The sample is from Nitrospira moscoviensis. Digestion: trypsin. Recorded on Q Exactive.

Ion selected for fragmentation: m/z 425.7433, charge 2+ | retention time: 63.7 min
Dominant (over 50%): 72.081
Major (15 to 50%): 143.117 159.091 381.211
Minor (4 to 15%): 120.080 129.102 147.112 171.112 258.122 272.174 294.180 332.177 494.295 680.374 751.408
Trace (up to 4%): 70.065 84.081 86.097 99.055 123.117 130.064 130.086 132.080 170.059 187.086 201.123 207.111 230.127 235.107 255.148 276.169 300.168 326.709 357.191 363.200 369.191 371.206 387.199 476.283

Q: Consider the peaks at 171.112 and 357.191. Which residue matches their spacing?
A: The gap comes to 186.079. The residue that fits is tryptophan (W), residue mass 186.079.

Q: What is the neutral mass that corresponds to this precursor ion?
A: Using (m/z − 1.00728) × 2, the mass is 849.472 Da.

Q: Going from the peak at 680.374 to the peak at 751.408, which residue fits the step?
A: It works out to 71.034, which fits alanine (A) (residue mass 71.037).

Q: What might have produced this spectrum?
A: VAWLSFK
Confidence: near certain, 99%
Competing matches: -

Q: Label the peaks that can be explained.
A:
imm(V): 72.08
imm(K-NH3): 84.08
imm(L/I): 86.10
imm(F): 120.08
y1-H2O: 129.10
y1-NH3: 130.09
a2: 143.12
y1: 147.11
imm(W): 159.09
b2: 171.11
internal LS: 201.12
internal SF-CO: 207.11
internal AW-CO: 230.13
internal SF: 235.11
internal AW: 258.12
internal WL-CO: 272.17
y2-H2O: 276.17
y2: 294.18
internal WL: 300.17
y5-NH3²⁺: 332.18
b3: 357.19
y3-H2O: 363.20
internal WLS-H2O: 369.19
internal AWL: 371.21
y3: 381.21
internal WLS: 387.20
y4-H2O: 476.28
y4: 494.30
y5: 680.37
y6: 751.41